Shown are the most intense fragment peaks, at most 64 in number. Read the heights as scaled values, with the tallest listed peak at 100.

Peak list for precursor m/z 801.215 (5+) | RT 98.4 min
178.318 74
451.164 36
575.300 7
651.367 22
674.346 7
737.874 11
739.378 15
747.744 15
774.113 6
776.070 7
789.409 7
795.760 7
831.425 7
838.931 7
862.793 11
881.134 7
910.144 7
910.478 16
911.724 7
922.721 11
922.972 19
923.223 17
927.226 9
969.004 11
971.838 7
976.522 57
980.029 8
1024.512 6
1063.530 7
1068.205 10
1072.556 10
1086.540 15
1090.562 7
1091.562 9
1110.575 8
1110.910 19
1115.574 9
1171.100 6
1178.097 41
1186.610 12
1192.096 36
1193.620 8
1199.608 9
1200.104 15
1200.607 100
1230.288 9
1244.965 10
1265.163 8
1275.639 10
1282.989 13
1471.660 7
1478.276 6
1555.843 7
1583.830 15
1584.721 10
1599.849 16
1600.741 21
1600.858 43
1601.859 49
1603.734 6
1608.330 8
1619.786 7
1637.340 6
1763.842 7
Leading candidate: NAIDVGSRPYGQSAWSGKPGAIISVSPGAIGGFGANHHLR (confidence 90%)
PTMs: none | Theoretical neutral mass: 4001.0409 Da | Explained intensity: 19% | Bond coverage: 13 of 39 | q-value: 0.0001 | Order not fixed by the main ion series: N1-S7, R8-P9, G11-Q12, S16-G17, K18-I22, S24-V25, S26-F33, A35-R40
What each peak is: c7+ at 674.346; z15++ at 737.874; b23+++ at 776.070; z7+H+ at 789.409; y17++ at 838.931; y26+++ at 862.793; z27+++ at 881.134; z28+++ at 910.144; b9+ at 910.478; z30+++ at 971.838; c33+++ at 1072.556; c10+ at 1090.562; c34+++ at 1091.562; z33+++ at 1110.575; z33+++ iso1 at 1110.910; c22++ at 1115.574; c25++ at 1265.163; c12+ at 1275.639; c33++ at 1608.330; c15+ at 1619.786; c17+ at 1763.842

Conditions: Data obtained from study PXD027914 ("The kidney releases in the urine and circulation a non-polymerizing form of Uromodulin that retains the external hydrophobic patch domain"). Digestion protease: trypsin. Precursors were fragmented using EThcD.